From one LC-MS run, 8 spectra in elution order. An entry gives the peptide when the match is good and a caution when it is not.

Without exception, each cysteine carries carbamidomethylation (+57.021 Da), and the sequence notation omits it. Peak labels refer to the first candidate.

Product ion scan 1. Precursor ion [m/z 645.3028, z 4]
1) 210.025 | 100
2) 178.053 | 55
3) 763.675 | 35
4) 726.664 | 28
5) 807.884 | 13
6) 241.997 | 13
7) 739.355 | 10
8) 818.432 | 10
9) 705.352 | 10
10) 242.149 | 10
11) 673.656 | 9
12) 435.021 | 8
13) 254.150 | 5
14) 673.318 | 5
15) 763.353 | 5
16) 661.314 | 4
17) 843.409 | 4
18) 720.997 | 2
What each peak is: 254.150: y6^3, 661.314: y12^2, 739.355: y14^2, 807.884: y15^2, 843.409: y16^2, 673.318: y19^3, 726.664: y20^3, 673.656: y19^3 iso1
Possible identities: {"ASLQCANFAHGVAGCGSEDKQTLR selected as M+1": "probable, 85%"}
Elemental formula: C105H169N35O37S2 | Explained intensity: 24% | Source protein: Phosphogluconate dehydratase (edd, Q88P43) | Neutral mass: 2577.182 Da (M+1 peak) | Residues whose order the peaks leave open: A1-Q4, A6-F8, G11-V12, A13-E18, D19-R24

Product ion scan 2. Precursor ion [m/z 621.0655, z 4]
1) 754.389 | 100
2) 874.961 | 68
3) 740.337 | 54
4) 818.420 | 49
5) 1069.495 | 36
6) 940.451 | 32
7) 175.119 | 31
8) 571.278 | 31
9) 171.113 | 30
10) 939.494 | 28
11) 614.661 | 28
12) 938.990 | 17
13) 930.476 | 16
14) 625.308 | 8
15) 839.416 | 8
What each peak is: 175.119: y1, 754.389: y13^2, 818.420: y14^2, 874.961: y15^2, 938.990: y16^2, 940.451: b17^2, 930.476: y16-NH3^2, 939.494: y16^2 iso1
Possible identities: {"SAASTWQLQGEQLVHDQNGVRR selected as M+1": "probable, 90%"}
Elemental formula: C104H166N36O35 | Explained intensity: 64% | Source protein: Biotin carboxylase (mccA, Q88FM2) | Neutral mass: 2480.233 Da (M+1 peak) | Residues whose order the peaks leave open: S1-W6, G10-Q17, N18-R21

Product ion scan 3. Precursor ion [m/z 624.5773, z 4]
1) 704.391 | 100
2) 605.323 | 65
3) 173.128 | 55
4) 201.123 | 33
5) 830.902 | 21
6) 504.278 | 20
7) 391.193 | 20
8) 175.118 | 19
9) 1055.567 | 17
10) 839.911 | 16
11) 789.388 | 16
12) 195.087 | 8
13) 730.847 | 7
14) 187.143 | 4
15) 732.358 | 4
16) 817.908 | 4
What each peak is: 175.118: y1, 391.193: y3, 504.278: y4, 605.323: y5, 704.391: y6, 201.123: b2, 789.388: b15^2, 839.911: b16^2, 830.902: b16-H2O^2, 173.128: a2
Possible identities: {"TVVDGIAHIHASFN(+0.98)NTIVTITDR": "possible, 55%", "TVVDGIAHIHASFNN(+0.98)TIVTITDR": "unlikely, 20%"}
Neutral mass: 2494.280 Da

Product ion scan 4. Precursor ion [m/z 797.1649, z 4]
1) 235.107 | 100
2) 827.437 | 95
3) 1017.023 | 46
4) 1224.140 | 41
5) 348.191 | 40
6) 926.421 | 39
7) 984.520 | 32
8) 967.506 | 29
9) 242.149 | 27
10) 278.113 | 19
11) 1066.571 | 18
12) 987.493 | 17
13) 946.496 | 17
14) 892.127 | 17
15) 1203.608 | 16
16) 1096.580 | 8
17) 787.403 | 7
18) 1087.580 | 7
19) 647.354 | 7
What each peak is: 967.506: y18^2, 1017.023: y19^2, 1066.571: y20^2, 1224.140: y23^2, 892.127: y25^3, 946.496: y26^3, 235.107: b2, 348.191: b3, 278.113: int. YN
Possible identities: {"SFLYNIDSLVVFKQNNAGTSAGQQDIARK selected as M+1": "probable, 85%"}
Elemental formula: C140H222N40O45 | Explained intensity: 56% | Source protein: Mannose/glucose ABC transporter, glucose-binding periplasmic protein (gtsA, Q88P38) | Neutral mass: 3184.630 Da (M+1 peak) | Residues whose order the peaks leave open: S1-F2, N5-I6, D7-L9, F12-K29

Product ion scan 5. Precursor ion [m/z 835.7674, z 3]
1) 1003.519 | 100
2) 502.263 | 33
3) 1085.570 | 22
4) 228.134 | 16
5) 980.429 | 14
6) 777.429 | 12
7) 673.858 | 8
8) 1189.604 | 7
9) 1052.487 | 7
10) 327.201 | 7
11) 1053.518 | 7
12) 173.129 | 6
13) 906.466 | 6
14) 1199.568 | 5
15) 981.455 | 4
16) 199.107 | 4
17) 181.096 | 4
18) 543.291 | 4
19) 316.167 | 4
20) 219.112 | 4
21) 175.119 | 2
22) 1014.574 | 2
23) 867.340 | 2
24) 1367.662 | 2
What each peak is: 175.119: y1, 181.096: y3^2, 1085.570: y11, 543.291: y11^2, 228.134: b2
Possible identities: {"VQPAPGQSQIDAGVAAGVLQAGQGER selected as M+1": "possible, 60%"}
Neutral mass: 2504.280 Da (M+1 peak)

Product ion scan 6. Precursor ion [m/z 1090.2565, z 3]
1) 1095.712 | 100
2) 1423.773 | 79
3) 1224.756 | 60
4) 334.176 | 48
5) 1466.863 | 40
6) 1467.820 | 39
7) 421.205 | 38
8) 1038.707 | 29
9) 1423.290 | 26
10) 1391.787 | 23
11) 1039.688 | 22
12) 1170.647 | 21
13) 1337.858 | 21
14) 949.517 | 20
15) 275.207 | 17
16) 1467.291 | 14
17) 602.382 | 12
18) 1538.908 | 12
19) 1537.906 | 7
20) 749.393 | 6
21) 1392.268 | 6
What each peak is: 275.207: y2, 602.382: y5, 1038.707: y9, 1095.712: y10, 1224.756: y11, 1337.858: y12, 1466.863: y13, 1537.906: y14, 1170.647: y21^2, 1423.773: y25^2, 1467.291: y26^2, 334.176: b3, 421.205: b4, 1538.908: y14 iso1
Possible identities: {"GYLSPYFVN(+0.98)KPDTM(+15.99)VAELEGPLLLLVDKK selected as M+2": "possible, 45%", "GYLSPYFVNKPDTM(+15.99)VAELEGPLLLLVDKK selected as M+3": "possible, 40%"}
Source protein: Chaperonin GroEL (groEL, Q88N55) | Neutral mass: 3267.748 Da (M+2 peak)

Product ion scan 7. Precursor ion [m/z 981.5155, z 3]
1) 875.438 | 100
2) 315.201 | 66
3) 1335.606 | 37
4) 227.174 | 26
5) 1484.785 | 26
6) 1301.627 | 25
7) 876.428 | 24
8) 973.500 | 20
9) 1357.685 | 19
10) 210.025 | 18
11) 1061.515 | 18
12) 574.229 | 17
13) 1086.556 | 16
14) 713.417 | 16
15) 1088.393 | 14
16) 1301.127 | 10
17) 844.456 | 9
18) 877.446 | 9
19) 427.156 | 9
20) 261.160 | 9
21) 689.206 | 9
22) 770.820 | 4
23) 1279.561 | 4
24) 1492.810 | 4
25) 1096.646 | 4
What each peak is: 875.438: y8, 1061.515: y9, 1335.606: y12, 1301.127: y23^2, 1357.685: y24^2, 227.174: b2, 1096.646: b10, 1301.627: y23^2 iso1
Possible identities: {"LLLTDDVVRAPWLLGGCWPQTAATMR selected as M+2": "possible, 60%"}
Neutral mass: 2941.525 Da (M+2 peak)

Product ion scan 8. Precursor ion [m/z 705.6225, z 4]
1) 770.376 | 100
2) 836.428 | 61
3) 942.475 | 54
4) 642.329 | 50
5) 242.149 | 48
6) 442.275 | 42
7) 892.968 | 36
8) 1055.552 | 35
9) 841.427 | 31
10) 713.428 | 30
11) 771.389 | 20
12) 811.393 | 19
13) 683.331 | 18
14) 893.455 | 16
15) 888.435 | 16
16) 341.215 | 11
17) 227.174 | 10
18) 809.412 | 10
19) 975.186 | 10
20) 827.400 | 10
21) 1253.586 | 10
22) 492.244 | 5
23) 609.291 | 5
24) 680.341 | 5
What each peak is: 642.329: y6, 770.376: y8, 841.427: y9, 942.475: y10, 1055.552: y11, 683.331: b7, 811.393: b8, 1253.586: b12, 227.174: int. IL, 341.215: int. QVL
Possible identities: {"QTGLDPAQVDEVILGQVLTAGAGQNPAR selected as M+1": "probable, 90%"}
Elemental formula: C120H200N36O42 | Explained intensity: 52% | Source protein: Acetyl-CoA acetyltransferase (yqeF, Q88E32) | Neutral mass: 2818.461 Da (M+1 peak) | Residues whose order the peaks leave open: Q1-A7, V9-V12, I13-V17, G21-A22, G23-R28

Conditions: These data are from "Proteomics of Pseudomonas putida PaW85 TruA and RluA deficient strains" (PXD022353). The sample originates from Pseudomonas putida KT2440. Sample details: strain: PaW85 (KT2440 isogenic); material: whole cells; genotype: truA deletion; medium: M9 glucose + casamino acids; time: mid-log phase. The protease here was trypsin. MS/MS acquired on LTQ Orbitrap XL.